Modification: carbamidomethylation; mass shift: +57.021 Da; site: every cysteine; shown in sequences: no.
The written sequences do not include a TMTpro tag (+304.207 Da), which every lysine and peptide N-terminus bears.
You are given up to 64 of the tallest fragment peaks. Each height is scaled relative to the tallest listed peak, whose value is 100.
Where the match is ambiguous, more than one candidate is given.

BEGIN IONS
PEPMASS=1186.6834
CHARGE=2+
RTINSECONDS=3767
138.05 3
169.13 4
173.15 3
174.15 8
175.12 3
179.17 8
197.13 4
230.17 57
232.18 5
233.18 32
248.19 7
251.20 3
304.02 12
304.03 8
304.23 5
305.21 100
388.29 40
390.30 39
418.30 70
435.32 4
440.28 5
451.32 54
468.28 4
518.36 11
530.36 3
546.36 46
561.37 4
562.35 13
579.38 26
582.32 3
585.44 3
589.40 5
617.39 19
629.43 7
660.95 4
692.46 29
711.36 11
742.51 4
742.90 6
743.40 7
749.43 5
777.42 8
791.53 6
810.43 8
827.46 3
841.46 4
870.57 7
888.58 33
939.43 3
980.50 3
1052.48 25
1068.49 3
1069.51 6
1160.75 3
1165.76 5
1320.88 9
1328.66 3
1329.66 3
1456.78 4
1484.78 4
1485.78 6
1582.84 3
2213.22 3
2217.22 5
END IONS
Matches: {"LQACCDKPVLQK": "99%"}
PTMs: only the fixed ones | Calculated mass: 2371.3537 Da | Share of listed intensity explained: 66% | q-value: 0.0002 | Protein: Albumin (Alb, P02770) | Location: 299-310 | Protein's organism: Rattus norvegicus | Observed mass: 2371.352 Da
Fragment annotation: 305.21 [tag ion] | 418.30 [b1] | 451.32 [y1] | 546.36 [b2] | 390.30 [a1] | 888.58 [y5] | 692.46 [y3] | 579.38 [y2] | 1052.48 [b6] | 617.39 [b3] | 562.35 [y2-NH3] | 518.36 [a2] | 1320.88 [y6] | 777.42 [b4] | 629.43 [int KPV] | 743.40 [b7^2 13C] | 1485.78 [b7 13C] | 742.90 [b7^2] | 791.53 [y4] | 589.40 [a3] | 749.43 [a4] | 197.13 [int PV] | 561.37 [y2-H2O] | 660.95 [y6^2] | 742.51 [int KPVL] | 1456.78 [a7] | 1484.78 [b7] | 169.13 [int PV-CO] | 530.36 [int KP]

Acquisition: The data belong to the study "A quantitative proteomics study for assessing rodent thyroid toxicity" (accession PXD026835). The sample comes from Rattus norvegicus. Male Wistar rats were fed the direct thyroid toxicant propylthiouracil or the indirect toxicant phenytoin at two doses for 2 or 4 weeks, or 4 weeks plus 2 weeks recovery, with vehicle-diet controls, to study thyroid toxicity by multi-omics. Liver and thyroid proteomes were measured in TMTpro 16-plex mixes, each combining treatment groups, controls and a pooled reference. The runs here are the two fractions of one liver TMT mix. Experimental condition: strain: Wistar (RjHan:WI), male; material: liver; fraction: 2. Digestion protease: trypsin. Mass spectrometer: Q Exactive HF. Fragmentation method: HCD.